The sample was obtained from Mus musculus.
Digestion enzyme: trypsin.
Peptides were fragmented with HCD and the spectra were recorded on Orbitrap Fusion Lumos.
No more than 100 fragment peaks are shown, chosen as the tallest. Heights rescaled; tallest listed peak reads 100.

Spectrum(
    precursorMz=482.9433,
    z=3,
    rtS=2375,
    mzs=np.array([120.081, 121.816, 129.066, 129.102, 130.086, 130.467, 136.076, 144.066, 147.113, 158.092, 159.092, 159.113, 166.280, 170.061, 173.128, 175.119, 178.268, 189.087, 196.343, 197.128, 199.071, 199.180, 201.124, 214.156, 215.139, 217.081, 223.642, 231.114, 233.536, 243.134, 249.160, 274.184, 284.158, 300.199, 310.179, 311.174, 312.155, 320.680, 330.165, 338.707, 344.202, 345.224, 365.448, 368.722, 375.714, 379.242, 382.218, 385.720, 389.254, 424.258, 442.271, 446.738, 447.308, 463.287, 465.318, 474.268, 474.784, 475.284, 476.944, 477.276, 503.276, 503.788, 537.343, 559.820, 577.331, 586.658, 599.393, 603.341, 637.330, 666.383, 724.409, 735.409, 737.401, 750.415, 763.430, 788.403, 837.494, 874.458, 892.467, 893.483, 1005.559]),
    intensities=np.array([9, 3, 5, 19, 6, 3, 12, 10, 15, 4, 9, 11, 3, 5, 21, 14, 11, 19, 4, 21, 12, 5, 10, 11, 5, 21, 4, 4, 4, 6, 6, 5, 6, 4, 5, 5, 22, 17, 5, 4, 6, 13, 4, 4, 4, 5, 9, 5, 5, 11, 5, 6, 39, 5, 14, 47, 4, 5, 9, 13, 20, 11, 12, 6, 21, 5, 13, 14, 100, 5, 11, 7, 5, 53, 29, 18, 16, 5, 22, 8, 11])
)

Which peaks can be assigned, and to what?
147.113 -> y1 +K, 463.287 -> y4 +TSK, 577.331 -> y5 +N, 338.707 -> y6++ +V, 763.430 -> y7 +S, 382.218 -> y7++, 892.467 -> y8 +E, 446.738 -> y8++, 1005.559 -> y9 +L, 503.276 -> y9++, 559.820 -> y10++ +I, 603.341 -> y11++ +S, 442.271 -> b4, 129.102 -> y1-H2O, 130.086 -> y1-NH3, 874.458 -> y8-H2O, 311.174 -> b3-H2O, 312.155 -> b3-NH3, 424.258 -> b4-H2O, 537.343 -> b5-H2O, 666.383 -> b6-H2O, 214.156 -> a2, 476.944 -> precursor-H2O+++, 330.165 -> internal LES, 477.276 -> precursor-H2O+++ iso1

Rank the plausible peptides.
QISILESVNTSKK
How sure: 99%

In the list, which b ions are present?
b4.

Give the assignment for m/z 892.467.
Ion y8 is the peak at m/z 892.467: the last 8 residues (ESVNTSKK), charge 1+.